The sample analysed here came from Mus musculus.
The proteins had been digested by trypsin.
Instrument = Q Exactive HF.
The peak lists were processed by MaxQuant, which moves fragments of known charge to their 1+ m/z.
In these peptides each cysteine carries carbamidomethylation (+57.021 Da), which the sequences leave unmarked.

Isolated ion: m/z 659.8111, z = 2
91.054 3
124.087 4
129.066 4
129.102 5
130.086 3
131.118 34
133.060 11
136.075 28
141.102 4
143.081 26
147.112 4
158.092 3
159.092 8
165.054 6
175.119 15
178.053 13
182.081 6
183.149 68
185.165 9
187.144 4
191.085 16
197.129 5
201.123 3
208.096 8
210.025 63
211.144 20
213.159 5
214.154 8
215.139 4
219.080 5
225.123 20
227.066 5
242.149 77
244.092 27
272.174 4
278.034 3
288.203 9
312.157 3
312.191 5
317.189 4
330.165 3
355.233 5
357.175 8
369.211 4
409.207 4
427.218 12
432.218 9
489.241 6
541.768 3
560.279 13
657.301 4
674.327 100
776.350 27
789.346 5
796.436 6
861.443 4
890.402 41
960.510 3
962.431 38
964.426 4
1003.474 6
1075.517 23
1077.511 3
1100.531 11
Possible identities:
* SMPITDPCELR (very strong)
Formula: C54H91N15O19S2
Mass error: +1.5 ppm
Explained intensity: 27%
Cleavages seen: 7 of 10
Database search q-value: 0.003
Protein match: Spermatogenesis-associated protein 20 (Spata20, Q80YT5)
Residues: 775-785
Taxon: Mus musculus
Precursor neutral mass: 1317.608 Da
Cleavage: one end was not made by the enzyme
Order taken from the database: S1-M2, P7-E9
What each peak is:
91.054 3 n/a
124.087 4 n/a
129.066 4 n/a
129.102 5 n/a
130.086 3 n/a
131.118 34 n/a
133.060 11 n/a
136.075 28 n/a
141.102 4 n/a
143.081 26 n/a
147.112 4 n/a
158.092 3 y1-17
159.092 8 n/a
165.054 6 n/a
175.119 15 y1
178.053 13 n/a
182.081 6 n/a
183.149 68 n/a
185.165 9 n/a
187.144 4 n/a
191.085 16 a2
197.129 5 n/a
201.123 3 n/a
208.096 8 n/a
210.025 63 n/a
211.144 20 n/a
213.159 5 n/a
214.154 8 n/a
215.139 4 n/a
219.080 5 b2
225.123 20 n/a
227.066 5 n/a
242.149 77 n/a
244.092 27 n/a
272.174 4 n/a
278.034 3 n/a
288.203 9 y2
312.157 3 internal ITD-18
312.191 5 internal PIT
317.189 4 n/a
330.165 3 internal ITD
355.233 5 n/a
357.175 8 n/a
369.211 4 n/a
409.207 4 n/a
427.218 12 internal PITD
432.218 9 n/a
489.241 6 n/a
541.768 3 y9-18(2+)
560.279 13 n/a
657.301 4 y5-17
674.327 100 y5
776.350 27 n/a
789.346 5 y6
796.436 6 n/a
861.443 4 n/a
890.402 41 y7
960.510 3 n/a
962.431 38 n/a
964.426 4 n/a
1003.474 6 y8
1075.517 23 n/a
1077.511 3 n/a
1100.531 11 y9